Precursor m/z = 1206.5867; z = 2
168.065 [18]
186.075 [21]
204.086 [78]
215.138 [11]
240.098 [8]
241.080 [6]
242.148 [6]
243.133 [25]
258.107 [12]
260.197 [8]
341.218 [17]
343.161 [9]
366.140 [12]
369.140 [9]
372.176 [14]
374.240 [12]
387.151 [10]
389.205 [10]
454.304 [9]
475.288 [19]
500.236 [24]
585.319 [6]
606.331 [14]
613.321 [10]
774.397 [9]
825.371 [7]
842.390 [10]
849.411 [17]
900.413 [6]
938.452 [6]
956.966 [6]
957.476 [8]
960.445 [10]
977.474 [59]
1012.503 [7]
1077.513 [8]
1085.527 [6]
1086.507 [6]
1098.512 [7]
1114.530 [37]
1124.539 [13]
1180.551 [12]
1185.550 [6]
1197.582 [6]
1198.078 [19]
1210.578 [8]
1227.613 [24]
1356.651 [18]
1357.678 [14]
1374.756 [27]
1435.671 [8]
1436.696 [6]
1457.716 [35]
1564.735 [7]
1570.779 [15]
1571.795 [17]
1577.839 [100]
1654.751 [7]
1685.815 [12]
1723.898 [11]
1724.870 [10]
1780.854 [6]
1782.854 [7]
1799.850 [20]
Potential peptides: {"LEEQLNDLTELHQNEMTNLK": "99%"}
Molecular formula: C101H166N28O38S
Calculated monoisotopic mass: 2411.1639 Da
Precursor error: -2.1 ppm
Intensity explained: 57%
Bonds covered: 16 of 19
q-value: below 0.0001
Observed mass: 2411.159 Da
Stretches of unproven order: L1-E2, N14-E15, L19-K20
Peak identities:
| m/z | ion |
|---|---|
| 977.474 | y8 |
| 1114.530 | y9 |
| 1457.716 | y12 |
| 243.133 | b2 |
| 1227.613 | y10 |
| 500.236 | b4 |
| 1799.850 | y15 |
| 1198.078 | precursor-NH3++ |
| 475.288 | y4 |
| 1356.651 | y11 |
| 849.411 | y7 |
| 1571.795 | y13 isotope |
| 1570.779 | y13 |
| 372.176 | b3 |
| 606.331 | y5 |
| 1124.539 | b19-H2O++ |
| 258.107 | internal EQ |
| 374.240 | y3 |
| 1685.815 | y14 |
| 215.138 | a2 |
| 387.151 | internal EEQ |
| 960.445 | y8-NH3 |
| 613.321 | b5 |
| 842.390 | b7 |
| 369.140 | internal EEQ-H2O |
| 343.161 | internal LND |
| 240.098 | internal EQ-H2O |
| 957.476 | y16++ isotope |
| 260.197 | y2 |
| 1210.578 | y10-NH3 |
| 825.371 | b7-NH3 |
| 1012.503 | y17-NH3++ |
| 1782.854 | y15-NH3 |
| 1197.582 | precursor-H2O++ |
| 938.452 | b8-NH3 |
| 956.966 | y16++ |
| 242.148 | internal QL |
| 1085.527 | y18++ |
| 1185.550 | b10 |

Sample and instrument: Biological source: Homo sapiens. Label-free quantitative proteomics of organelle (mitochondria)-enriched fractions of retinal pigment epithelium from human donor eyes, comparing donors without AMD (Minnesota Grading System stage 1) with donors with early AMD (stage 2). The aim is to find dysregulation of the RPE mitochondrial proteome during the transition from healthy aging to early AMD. The sample: material: retinal pigment epithelium, organelle-enriched fraction; clinical group: no AMD (Minnesota Grading System stage 1). Proteolysis was carried out with trypsin. Analysis was carried out on Orbitrap Fusion Lumos.